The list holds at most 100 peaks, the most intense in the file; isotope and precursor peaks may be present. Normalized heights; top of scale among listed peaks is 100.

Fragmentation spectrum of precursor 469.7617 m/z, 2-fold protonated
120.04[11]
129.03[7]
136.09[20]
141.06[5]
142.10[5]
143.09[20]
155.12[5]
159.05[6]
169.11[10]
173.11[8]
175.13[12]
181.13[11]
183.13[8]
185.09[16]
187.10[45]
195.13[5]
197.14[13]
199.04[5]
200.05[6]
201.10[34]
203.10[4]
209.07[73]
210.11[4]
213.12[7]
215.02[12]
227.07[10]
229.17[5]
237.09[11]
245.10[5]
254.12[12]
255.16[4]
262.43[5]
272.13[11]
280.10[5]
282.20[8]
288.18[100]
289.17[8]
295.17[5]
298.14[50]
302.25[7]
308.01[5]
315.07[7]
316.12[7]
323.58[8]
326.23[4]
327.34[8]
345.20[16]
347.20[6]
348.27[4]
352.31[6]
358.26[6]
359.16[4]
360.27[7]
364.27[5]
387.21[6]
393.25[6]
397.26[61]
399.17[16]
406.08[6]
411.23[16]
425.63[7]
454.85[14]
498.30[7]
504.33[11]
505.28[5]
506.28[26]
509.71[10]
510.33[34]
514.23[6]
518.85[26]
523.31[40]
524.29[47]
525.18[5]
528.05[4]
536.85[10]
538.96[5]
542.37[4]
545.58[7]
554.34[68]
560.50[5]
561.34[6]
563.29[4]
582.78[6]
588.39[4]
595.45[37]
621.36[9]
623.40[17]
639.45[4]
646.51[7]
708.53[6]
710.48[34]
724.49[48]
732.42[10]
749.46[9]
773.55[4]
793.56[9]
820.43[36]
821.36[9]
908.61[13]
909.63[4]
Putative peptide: DVTVPELR[+10.0083], probability 98%
Modifications: a heavy SILAC label on R8; Calculated mass: 937.5108 Da; Mass error: -2.1 ppm; Share of listed intensity explained: 28%; Backbone bonds with an ion: 4 of 7; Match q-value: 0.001; Organism: Homo sapiens
Fragment matches: 185.09 (y1), 187.10 (a2), 197.14 (b2-H2O), 215.02 (b2), 288.18 (a3), 298.14 (y2 or b3-H2O), 316.12 (b3), 387.21 (a4), 506.28 (y4-H2O), 524.29 (y4), 525.18 (y4 isotope), 623.40 (y5), 724.49 (y6)

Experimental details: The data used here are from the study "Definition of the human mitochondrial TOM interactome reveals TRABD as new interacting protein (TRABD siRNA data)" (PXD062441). The sample analysed here came from Homo sapiens. Experimental condition: strain: HEK293 Flp-In T-REx; material: whole cell lysate; medium: SILAC DMEM high glucose with 10% dialyzed FBS; time: 72 h after siRNA transfection; silac mix: TRABD siRNA versus non-targeting siRNA. Protease: trypsin. MS/MS on Orbitrap Ascend, fragmentation by HCD. Expect fragment mass errors of up to 0.5 m/z.